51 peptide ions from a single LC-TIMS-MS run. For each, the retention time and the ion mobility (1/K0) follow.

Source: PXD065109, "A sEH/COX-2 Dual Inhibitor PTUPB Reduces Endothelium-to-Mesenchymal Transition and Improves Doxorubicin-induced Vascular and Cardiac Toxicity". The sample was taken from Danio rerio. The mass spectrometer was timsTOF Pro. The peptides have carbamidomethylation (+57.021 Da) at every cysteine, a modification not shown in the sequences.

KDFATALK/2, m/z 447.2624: 25.2 min, 1/K0 0.770
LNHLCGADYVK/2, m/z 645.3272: 26.7 min, 1/K0 0.931
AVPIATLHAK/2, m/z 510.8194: 28.3 min, 1/K0 0.847
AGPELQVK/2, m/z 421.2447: 25.5 min, 1/K0 0.735
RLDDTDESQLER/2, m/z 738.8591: 23.6 min, 1/K0 0.958
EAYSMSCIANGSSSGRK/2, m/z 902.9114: 27.2 min, 1/K0 1.133
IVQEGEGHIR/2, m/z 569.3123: 20.3 min, 1/K0 0.876
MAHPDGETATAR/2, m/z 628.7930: 18.6 min, 1/K0 0.892
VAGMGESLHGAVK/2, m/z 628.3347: 26.4 min, 1/K0 0.941
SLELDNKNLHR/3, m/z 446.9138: 25.1 min, 1/K0 0.722
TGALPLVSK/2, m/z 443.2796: 33.3 min, 1/K0 0.751
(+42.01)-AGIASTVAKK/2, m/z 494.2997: 28.7 min, 1/K0 0.822
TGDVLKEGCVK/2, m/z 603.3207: 23.4 min, 1/K0 0.900
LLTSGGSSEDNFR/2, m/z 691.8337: 28.9 min, 1/K0 0.933
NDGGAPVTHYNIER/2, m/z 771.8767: 26.5 min, 1/K0 0.988
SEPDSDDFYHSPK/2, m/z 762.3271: 25.9 min, 1/K0 1.014
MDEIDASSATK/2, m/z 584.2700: 23.6 min, 1/K0 0.849
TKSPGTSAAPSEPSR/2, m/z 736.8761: 19.1 min, 1/K0 0.943
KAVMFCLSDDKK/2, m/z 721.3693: 30.0 min, 1/K0 0.973
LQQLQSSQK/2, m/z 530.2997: 19.7 min, 1/K0 0.830
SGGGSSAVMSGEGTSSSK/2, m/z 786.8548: 20.2 min, 1/K0 0.976
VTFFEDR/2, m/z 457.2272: 34.1 min, 1/K0 0.762
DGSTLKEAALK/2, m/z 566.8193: 24.6 min, 1/K0 0.869
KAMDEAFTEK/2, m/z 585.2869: 24.0 min, 1/K0 0.887
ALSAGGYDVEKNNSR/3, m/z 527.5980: 24.3 min, 1/K0 0.815
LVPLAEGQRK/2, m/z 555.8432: 25.0 min, 1/K0 0.882
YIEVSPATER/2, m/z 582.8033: 28.0 min, 1/K0 0.860
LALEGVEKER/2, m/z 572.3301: 27.5 min, 1/K0 0.914
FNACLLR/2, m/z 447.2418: 35.3 min, 1/K0 0.760
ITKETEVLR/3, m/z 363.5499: 22.9 min, 1/K0 0.723
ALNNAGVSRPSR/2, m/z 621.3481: 20.1 min, 1/K0 0.911
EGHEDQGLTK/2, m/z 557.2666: 15.9 min, 1/K0 0.810
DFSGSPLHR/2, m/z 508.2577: 26.0 min, 1/K0 0.821
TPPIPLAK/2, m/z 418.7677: 32.6 min, 1/K0 0.806
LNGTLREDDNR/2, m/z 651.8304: 20.0 min, 1/K0 0.899
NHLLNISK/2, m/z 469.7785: 27.5 min, 1/K0 0.783
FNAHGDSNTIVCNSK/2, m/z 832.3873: 23.5 min, 1/K0 0.999
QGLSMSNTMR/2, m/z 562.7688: 28.1 min, 1/K0 0.854
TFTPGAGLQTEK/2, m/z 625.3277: 30.5 min, 1/K0 0.897
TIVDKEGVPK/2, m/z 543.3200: 23.0 min, 1/K0 0.849
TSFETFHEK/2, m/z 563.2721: 25.7 min, 1/K0 0.857
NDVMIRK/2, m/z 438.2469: 19.8 min, 1/K0 0.755
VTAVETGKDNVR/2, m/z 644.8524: 20.2 min, 1/K0 0.942
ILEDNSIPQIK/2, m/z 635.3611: 55.8 min, 1/K0 0.920
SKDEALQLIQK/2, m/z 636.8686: 31.8 min, 1/K0 0.907
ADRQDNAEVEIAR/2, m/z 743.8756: 23.6 min, 1/K0 0.986
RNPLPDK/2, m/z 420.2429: 18.9 min, 1/K0 0.753
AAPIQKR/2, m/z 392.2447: 4.6 min, 1/K0 0.731
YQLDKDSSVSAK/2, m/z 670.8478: 22.6 min, 1/K0 0.961
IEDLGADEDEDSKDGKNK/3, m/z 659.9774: 21.4 min, 1/K0 0.876
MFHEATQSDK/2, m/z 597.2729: 19.3 min, 1/K0 0.873